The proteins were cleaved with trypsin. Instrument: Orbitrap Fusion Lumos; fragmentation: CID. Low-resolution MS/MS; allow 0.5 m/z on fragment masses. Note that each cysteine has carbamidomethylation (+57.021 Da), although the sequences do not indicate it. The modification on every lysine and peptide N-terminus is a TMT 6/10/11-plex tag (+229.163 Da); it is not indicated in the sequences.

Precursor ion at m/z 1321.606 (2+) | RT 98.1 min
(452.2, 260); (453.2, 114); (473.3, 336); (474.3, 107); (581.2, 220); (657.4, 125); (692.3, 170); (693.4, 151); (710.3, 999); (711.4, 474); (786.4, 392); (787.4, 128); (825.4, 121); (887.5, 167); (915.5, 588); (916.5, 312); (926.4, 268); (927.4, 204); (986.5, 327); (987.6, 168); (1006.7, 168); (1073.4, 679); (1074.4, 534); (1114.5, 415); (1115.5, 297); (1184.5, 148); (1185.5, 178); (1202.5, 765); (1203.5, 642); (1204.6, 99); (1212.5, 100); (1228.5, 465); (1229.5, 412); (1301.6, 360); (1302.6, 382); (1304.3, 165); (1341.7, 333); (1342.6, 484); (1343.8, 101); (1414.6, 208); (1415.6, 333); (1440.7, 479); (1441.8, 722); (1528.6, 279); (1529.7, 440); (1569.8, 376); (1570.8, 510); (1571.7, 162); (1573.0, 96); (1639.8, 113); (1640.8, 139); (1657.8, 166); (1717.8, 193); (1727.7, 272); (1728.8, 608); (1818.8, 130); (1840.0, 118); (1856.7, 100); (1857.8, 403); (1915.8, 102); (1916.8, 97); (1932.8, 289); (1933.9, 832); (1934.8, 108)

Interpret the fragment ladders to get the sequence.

Precursor record: m/z 1321.606 | charge 2+ | neutral mass 2641.197 Da.

With water plus a proton (19.018) as the starting point, the y ladder from the C-terminus reads:
y? 452.2: +433.2 = unidentified residues
y? 581.2: +129.0 = E
y? 710.3: +129.1 = E
y? 825.4: +115.1 = D
y? 926.4: +101.0 = T
y? 1073.4: +147.0 = F
y? 1202.5: +129.1 = E
y? 1301.6: +99.1 = V
y? 1414.6: +113.0 = L/I
y? 1528.6: +114.0 = N
y? 1727.7: +199.1 = a gap that may be A + Q (this step gives no order)
y? 1856.7: +129.0 = E
Step from the final y ion to the whole peptide (MH+): 785.5 = unidentified residues

b series, N-terminal end first, starting from the mass of a proton (1.007):
b2 473.3: +472.3 = a gap that may be D + Q, or E + N, or G + W, or R + S, after taking off the terminal +229.16 (this step gives no order)
b4 657.4: +184.1 = a gap that may be A + L/I, or P + S (this step gives no order)
b5 786.4: +129.0 = E
b6 915.5: +129.1 = E
b7 986.5: +71.0 = A
b8 1114.5: +128.0 = Q
b9 1228.5: +114.0 = N
b10 1341.7: +113.2 = L/I
b11 1440.7: +99.0 = V
b12 1569.8: +129.1 = E
b? 1932.8: +363.0 = unidentified residues

The steps fix (472.3 Da)(184.1 Da)EEAQNLVEFTDEE(433.2 Da), where a mass stands for residues that they leave open. Mass does not tell L from I, so L stands for either.

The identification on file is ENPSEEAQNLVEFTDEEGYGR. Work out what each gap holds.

The gap of 472.3 is [TMT6plex]-EN, calculated 472.248.
The gap of 184.1 is PS, calculated 184.085.
The gap of 433.2 is GYGR, calculated 433.207.
Whole peptide: calculated 2641.198 Da, measured 2641.197.

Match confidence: 99%
Peak labels: {"y4": 452.2, "y5": 581.2, "y6": 710.3, "y7": 825.4, "y8": 926.4, "y9": 1073.4, "y10": 1202.5, "y11": 1301.6, "y12": 1414.6, "y13": 1528.6, "y15": 1727.7, "y16": 1856.7, "b2": 473.3, "b4": 657.4, "b5": 786.4, "b6": 915.5, "b7": 986.5, "b8": 1114.5, "b9": 1228.5, "b10": 1341.7, "b11": 1440.7, "b12": 1569.8, "b15": 1932.8, "y6-H2O": 692.3, "y10-H2O": 1184.5, "y10-NH3": 1185.5, "y14-NH3": 1639.8, "b15-NH3": 1915.8, "a6": 887.5, "b2 isotope": 474.3, "y6 isotope": 711.4, "b5 isotope": 787.4, "b6 isotope": 916.5, "y8 isotope": 927.4, "b7 isotope": 987.6, "y9 isotope": 1074.4, "b8 isotope": 1115.5, "y10 isotope": 1203.5, "b9 isotope": 1229.5, "y14-NH3 isotope": 1640.8, "b15-NH3 isotope": 1916.8}